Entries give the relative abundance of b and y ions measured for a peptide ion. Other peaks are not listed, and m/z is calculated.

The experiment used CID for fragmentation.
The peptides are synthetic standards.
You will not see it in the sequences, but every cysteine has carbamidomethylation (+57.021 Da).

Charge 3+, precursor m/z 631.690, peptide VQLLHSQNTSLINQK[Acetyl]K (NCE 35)
228.1343	90	b2
317.2183	70	y2
336.7056	70	y5^2
341.2183	40	b3
393.2476	90	y6^2
403.7296	20	b7^2
436.7636	80	y7^2
445.2769	100	y3
454.3024	10	b4
460.7511	40	b8^2
487.2875	80	y8^2
511.2749	180	b9^2
544.3090	50	y9^2
554.7909	260	b10^2
559.3198	799	y4
591.3613	30	b5
608.3383	30	y10^2
611.3329	709	b11^2
651.8542	20	y11^2
667.8750	370	b12^2
672.4039	999	y5
720.3837	50	y12^2
724.8964	100	b13^2
776.9257	120	y13^2
785.4880	380	y6
788.9257	130	b14^2
806.4519	60	b7
833.4678	599	y14^2
872.5200	350	y7
873.9785	320	b15^2
897.4971	30	y15^2
920.4948	60	b8
973.5677	40	y8
1021.5425	50	b9
1087.6106	10	y9
1108.5746	60	b10
1221.6586	60	b11

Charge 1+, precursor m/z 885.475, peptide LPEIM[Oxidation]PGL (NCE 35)
286.1761	50	y3
340.1867	130	b3
433.2115	90	y4
453.2708	40	b4
546.2956	20	y5
600.3062	999	b5
697.3589	20	b6
754.3804	90	b7
772.3909	70	y7

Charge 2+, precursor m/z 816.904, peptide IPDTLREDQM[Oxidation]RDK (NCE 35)
565.2762	37	y4
654.3223	518	y10^2
686.3379	148	b11^2
693.3348	296	y5
696.4039	37	b6
711.8357	999	y11^2
743.8514	814	b12^2
808.3618	592	y6
825.4465	37	b7
940.4734	666	b8

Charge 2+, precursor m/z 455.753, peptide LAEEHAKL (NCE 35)
132.1019	20	y1
185.1284	440	b2
260.1969	170	y2
299.1714	10	y5^2
314.1711	70	b3
326.1585	140	b6^2
331.2340	170	y3
363.6927	240	y6^2
390.2060	959	b7^2
399.2112	619	y7^2
443.2137	150	b4
468.2929	170	y4
580.2725	170	b5
597.3355	240	y5
651.3097	300	b6
726.3781	999	y6
779.4046	150	b7
797.4152	340	y7

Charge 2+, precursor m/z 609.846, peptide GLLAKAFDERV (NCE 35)
242.1681	20	b5^2
274.1874	80	y2
284.1969	140	b3
355.2340	390	b4
368.6848	10	y6^2
403.2299	999	y3
432.7323	90	y7^2
468.2509	130	y8^2
473.2556	20	b9^2
483.3289	50	b5
518.2569	80	y4
524.7929	190	y9^2
551.3062	619	b10^2
554.3661	190	b6
581.3350	110	y10^2
665.3253	220	y5
701.4344	50	b7
736.3624	509	y6
816.4614	959	b8
864.4574	230	y7
935.4945	140	y8
945.5040	40	b9
1048.5786	20	y9
1101.6051	20	b10

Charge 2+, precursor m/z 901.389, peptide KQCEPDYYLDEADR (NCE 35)
290.1459	20	y2
361.1830	50	y3
417.1915	20	b3
490.2256	260	y4
546.2341	100	b4
605.2526	100	y5
628.7751	60	y10^2
643.2868	10	b5
693.2964	10	y11^2
718.3366	150	y6
721.3007	10	b11^2
758.3138	300	b6
773.3118	20	y12^2
837.3411	150	y13^2
881.4000	250	y7
921.3771	50	b7
1044.4633	470	y8
1084.4404	40	b8
1159.4902	30	y9
1197.5245	60	b9
1256.5430	999	y10
1312.5514	260	b10
1385.5856	130	y11
1441.5940	50	b11
1545.6162	310	y12
1627.6581	130	b13
1673.6748	40	y13